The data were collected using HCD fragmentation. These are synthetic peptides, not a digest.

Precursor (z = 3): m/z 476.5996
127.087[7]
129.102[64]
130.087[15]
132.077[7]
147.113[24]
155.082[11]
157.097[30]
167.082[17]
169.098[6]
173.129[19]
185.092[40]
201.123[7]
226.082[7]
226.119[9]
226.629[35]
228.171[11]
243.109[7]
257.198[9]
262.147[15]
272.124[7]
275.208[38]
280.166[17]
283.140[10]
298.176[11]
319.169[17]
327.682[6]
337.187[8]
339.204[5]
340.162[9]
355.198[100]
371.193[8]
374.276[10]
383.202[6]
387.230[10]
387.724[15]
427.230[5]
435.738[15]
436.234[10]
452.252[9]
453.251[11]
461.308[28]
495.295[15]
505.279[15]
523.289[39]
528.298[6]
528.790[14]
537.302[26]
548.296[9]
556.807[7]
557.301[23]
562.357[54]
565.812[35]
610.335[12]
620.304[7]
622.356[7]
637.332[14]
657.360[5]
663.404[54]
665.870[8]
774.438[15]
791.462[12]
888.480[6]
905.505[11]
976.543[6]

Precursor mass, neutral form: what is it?
Mass (neutral) 1426.777 Da, computed as (m/z − 1.00728) × 3.

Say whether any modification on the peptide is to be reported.
No, nothing to report.

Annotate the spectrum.
y1 +K (147.113) | y2 +K (275.208) | y3 +V (374.276) | y4 +S (461.308) | y5 +T (562.357) | y6 +T (663.404) | y7 +Q (791.462) | y8 +N (905.505) | y9 +A (976.543) | y10²⁺ +P (537.302) | y11²⁺ +G (565.812) | y12²⁺ +L (622.356) | y13²⁺ +S (665.870) | b2 +PS (185.092) | b3 +L (298.176) | b4 +G (355.198) | b5 +P (452.252) | b6 +A (523.289) | b7 +N (637.332) | y1-H2O (129.102) | y1-NH3 (130.087) | y2-H2O (257.198) | y7-NH3 (774.438) | y7-H2O²⁺ (387.230) | y7-NH3²⁺ (387.724) | y8-NH3 (888.480) | y10-H2O²⁺ (528.298) | y10-NH3²⁺ (528.790) | y11-H2O²⁺ (556.807) | y11-NH3²⁺ (557.301) | y13-NH3²⁺ (657.360) | b2-H2O (167.082) | b3-H2O (280.166) | b4-H2O (337.187) | b6-H2O (505.279) | b7-NH3 (620.304) | a2 (157.097) | a6 (495.295) | internal GP-CO (127.087) | internal GP (155.082) | internal PA (169.098) | internal SL-CO (173.129) | internal SL (201.123) | internal GPA (226.119) | internal VK (228.171) | internal NQ (243.109) | internal PAN (283.140) | internal LGPA (339.204) | internal GPAN (340.162)

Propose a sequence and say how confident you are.
* PSLGPANQTTSVKK	0.99

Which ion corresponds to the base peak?
m/z 355.198 is identified as b4, representing the first 4 residues (PSLG), charge 1+.

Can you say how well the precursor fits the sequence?
Since the calculated m/z is 476.5999, the error works out to -0.7 ppm.

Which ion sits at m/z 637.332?
The ion at m/z 637.332 is b7, corresponding to the first 7 residues (PSLGPAN), charge 1+.